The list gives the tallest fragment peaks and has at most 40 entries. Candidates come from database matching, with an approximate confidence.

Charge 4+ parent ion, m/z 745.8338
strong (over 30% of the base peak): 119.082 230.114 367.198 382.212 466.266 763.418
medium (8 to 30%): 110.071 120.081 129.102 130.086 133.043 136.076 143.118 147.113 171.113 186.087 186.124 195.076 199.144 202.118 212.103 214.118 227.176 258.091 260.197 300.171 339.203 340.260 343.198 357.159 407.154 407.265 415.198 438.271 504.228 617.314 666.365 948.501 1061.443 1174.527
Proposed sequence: TQLGDC[Carbamidomethyl]SGIGDPTHYGYSTGQPC[Carbamidomethyl]VFIK + a sodium ion in place of a proton (+21.982 Da) (site open), probability 40%
Precursor neutral mass: 2979.306 Da
Peak labels: 147.113 is y(1); 260.197 is y(2); 407.265 is y(3); 666.365 is y(5); 763.418 is y(6); 382.212 is y(6)^2; 948.501 is y(8); 230.114 is b(2); 343.198 is b(3); 129.102 is y(1)-H2O; 130.086 is y(1)-NH3; 212.103 is b(2)-H2O; 202.118 is a(2); 143.118 is internal LG-CO; 171.113 is internal LG; 186.087 is internal GQ; 258.091 is internal PC[Carbamidomethyl]; 357.159 is internal PC[Carbamidomethyl]V; 504.228 is internal PC[Carbamidomethyl]VF; 617.314 is internal PC[Carbamidomethyl]VFI; 110.071 is imm. H; 120.081 is imm. F; 133.043 is imm. C(cam); 136.076 is imm. Y

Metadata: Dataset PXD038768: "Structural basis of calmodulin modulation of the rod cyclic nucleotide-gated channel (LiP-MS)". organism=Bos taurus. Sample details: material: rod outer segment membranes. Proteins were cut into peptides with trypsin. Spectra were recorded on Orbitrap Exploris 480 using HCD fragmentation.